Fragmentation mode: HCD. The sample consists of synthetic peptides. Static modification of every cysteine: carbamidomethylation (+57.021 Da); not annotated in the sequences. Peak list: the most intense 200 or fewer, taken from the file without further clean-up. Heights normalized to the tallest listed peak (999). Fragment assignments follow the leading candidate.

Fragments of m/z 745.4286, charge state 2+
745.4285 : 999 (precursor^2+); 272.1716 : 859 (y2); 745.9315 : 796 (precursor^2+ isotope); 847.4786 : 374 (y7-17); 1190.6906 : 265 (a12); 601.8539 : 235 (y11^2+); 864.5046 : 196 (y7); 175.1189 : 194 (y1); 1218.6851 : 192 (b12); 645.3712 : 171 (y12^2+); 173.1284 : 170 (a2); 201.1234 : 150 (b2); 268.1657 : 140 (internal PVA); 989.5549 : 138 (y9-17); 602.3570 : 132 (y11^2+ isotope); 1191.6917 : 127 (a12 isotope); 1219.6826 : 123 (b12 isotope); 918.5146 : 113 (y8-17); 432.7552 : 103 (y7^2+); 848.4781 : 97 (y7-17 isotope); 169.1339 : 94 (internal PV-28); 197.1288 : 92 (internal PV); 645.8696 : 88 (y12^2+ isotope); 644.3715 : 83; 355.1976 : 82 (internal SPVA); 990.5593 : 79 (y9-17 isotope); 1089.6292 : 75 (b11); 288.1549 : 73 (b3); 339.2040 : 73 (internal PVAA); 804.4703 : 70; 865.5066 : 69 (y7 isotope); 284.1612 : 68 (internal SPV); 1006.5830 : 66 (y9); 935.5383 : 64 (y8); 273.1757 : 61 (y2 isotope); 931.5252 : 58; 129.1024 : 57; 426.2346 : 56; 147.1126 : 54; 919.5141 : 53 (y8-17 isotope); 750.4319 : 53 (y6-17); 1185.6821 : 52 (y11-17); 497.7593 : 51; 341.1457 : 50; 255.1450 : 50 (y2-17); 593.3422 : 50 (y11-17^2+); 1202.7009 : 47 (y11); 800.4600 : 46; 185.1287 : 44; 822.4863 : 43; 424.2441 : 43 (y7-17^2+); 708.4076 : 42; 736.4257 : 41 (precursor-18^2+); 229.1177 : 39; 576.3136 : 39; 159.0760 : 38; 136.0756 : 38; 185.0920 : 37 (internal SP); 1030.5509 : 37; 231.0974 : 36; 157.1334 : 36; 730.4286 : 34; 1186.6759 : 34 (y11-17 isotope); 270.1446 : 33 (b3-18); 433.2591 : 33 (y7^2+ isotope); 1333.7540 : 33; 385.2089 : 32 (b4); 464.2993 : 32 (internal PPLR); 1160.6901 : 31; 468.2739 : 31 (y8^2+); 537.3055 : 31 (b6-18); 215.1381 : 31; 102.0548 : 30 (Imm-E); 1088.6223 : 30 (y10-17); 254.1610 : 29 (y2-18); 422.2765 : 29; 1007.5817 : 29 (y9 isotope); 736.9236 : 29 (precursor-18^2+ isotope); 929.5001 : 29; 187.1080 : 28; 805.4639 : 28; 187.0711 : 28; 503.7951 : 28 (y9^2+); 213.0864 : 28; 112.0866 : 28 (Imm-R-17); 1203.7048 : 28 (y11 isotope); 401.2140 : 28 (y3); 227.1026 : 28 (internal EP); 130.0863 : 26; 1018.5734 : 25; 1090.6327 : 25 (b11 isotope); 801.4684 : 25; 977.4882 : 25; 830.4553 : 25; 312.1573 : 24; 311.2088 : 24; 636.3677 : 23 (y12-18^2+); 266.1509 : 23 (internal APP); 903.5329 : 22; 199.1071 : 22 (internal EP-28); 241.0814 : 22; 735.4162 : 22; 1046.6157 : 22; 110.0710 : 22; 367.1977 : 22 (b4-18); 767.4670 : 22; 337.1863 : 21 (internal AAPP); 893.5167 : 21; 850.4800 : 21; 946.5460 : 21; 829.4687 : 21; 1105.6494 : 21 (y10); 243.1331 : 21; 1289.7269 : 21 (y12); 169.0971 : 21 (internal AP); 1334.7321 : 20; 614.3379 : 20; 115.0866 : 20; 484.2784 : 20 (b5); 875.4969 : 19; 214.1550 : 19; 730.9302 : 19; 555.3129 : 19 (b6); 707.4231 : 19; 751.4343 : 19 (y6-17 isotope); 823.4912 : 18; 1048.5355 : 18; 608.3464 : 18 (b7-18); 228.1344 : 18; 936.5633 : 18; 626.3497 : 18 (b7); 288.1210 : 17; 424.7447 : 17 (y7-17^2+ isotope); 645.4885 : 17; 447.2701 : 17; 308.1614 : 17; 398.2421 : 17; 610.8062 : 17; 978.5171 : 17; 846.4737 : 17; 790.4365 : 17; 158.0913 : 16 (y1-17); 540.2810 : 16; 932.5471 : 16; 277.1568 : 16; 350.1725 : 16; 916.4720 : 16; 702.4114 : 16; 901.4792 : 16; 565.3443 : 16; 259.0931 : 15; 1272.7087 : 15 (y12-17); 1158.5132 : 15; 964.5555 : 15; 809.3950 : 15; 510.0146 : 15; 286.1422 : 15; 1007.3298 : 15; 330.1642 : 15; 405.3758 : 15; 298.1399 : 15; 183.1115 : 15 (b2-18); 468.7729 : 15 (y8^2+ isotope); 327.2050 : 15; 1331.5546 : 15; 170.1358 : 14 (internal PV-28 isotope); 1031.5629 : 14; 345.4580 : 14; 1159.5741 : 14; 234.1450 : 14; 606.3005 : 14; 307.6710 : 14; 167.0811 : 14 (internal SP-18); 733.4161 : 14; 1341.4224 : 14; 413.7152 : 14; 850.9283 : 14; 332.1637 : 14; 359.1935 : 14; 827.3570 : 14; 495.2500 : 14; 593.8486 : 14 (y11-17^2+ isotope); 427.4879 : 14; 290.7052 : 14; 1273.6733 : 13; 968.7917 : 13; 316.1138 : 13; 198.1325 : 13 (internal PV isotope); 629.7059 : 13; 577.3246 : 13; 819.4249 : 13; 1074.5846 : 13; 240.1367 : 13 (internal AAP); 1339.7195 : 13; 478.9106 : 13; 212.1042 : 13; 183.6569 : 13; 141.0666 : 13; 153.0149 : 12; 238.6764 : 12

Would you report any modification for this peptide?
No, nothing to report.

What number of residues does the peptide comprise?
14 amino acid residues.

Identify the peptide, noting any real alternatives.
- SLSPVAAPPLREPR (confident)

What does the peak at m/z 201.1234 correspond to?
You are looking at b2 at m/z 201.1234, which corresponds to the first 2 residues (SL), charge 1+.

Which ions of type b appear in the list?
b2, b3, b4, b5, b6, b7, b11 and b12.

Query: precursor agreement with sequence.
The theoretical m/z is 745.4279, which gives an error of +0.9 ppm.